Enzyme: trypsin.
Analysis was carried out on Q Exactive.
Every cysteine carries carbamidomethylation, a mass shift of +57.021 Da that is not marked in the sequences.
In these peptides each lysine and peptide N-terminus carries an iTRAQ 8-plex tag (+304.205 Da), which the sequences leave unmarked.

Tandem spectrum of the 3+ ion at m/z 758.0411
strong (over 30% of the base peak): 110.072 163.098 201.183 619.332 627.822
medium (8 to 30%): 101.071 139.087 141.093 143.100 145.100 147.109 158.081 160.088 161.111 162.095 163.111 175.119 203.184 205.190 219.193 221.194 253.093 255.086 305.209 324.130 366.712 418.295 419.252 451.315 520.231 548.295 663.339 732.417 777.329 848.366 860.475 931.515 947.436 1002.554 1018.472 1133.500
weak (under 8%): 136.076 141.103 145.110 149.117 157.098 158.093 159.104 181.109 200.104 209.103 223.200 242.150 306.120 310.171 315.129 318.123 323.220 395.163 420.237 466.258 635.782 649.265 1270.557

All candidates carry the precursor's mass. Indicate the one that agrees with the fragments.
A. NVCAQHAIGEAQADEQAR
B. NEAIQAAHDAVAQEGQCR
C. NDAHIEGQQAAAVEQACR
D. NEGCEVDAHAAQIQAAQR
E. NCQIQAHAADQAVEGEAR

Final answer: B, NEAIQAAHDAVAQEGQCR. Matched fragment ions of the b and y series: 2 for A, 19 for B, 2 for C, 3 for D and 2 for E.

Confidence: 99%
Identified fragments: Imm-Q at 101.071 | Imm-H at 110.072 | y1-17 at 158.093 | y1 at 175.119 | AH-28 internal at 181.109 | QA internal at 200.104 | AH internal at 209.103 | IQ internal at 242.150 | HD internal at 253.093 | cleaved tag at 305.209 | QEG internal at 315.129 | y2-17 at 318.123 | AHD internal at 324.130 | b1 at 419.252 | y4 at 520.231 | b2 at 548.295 | b3 at 619.332 | b9^2 at 627.822 | y11^2 at 635.782 | y5 at 649.265 | b10^2 at 663.339 | b4 at 732.417 | y6 at 777.329 | y7 at 848.366 | b5 at 860.475 | b6 at 931.515 | y8 at 947.436 | b7 at 1002.554 | y9 at 1018.472 | y10 at 1133.500 | y11 at 1270.557